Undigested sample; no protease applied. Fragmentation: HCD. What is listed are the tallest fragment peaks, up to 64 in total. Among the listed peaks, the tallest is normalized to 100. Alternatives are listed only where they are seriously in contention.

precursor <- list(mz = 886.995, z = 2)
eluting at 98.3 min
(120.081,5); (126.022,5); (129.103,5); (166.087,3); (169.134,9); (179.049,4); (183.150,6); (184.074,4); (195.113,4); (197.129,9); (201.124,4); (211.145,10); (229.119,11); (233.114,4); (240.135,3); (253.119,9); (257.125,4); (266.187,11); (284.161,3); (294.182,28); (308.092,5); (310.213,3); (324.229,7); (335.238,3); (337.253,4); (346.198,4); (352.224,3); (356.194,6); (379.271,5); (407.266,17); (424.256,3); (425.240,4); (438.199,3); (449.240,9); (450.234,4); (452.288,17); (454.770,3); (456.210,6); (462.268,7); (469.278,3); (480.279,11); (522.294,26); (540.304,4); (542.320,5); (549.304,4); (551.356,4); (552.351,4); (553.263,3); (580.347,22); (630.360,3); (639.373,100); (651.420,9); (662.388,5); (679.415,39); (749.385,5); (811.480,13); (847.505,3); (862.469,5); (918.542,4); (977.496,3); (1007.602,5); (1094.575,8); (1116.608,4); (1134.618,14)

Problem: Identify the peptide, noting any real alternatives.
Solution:
1) PLLQGAVPAASEPPVLDV (0.99)

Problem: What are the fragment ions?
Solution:
  639.37 y6
  679.42 b7
  294.18 int PPV
  522.29 int PPVLD
  580.35 b6
  452.29 b4
  407.27 int PPVL
  1134.62 b12
  229.12 int LD
  211.15 b2
  197.13 int VP
  169.13 int VP-CO
  651.42 a7
  1094.58 y11
  324.23 b3
  356.19 int QGAV
  183.15 a2
  456.21 int PAASE
  662.39 b7-NH3
  542.32 y5
  233.11 y2
  918.54 b10
  425.24 int PVLD
  346.20 y3
  201.12 int LD-CO
  552.35 a6
  1116.61 b12-H2O
  257.13 int QGA
  195.11 int PP
  310.21 int PVL
  240.14 int PAA
  847.51 b9
  553.26 int PAASEP

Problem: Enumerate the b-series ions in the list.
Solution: b2, b3, b4, b6, b7, b9, b10 and b12.

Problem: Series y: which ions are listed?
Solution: y2, y3, y5, y6 and y11.

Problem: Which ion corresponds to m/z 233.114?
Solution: The peak at m/z 233.114 is assigned to y2, which represents the last 2 residues (DV), charge 1+.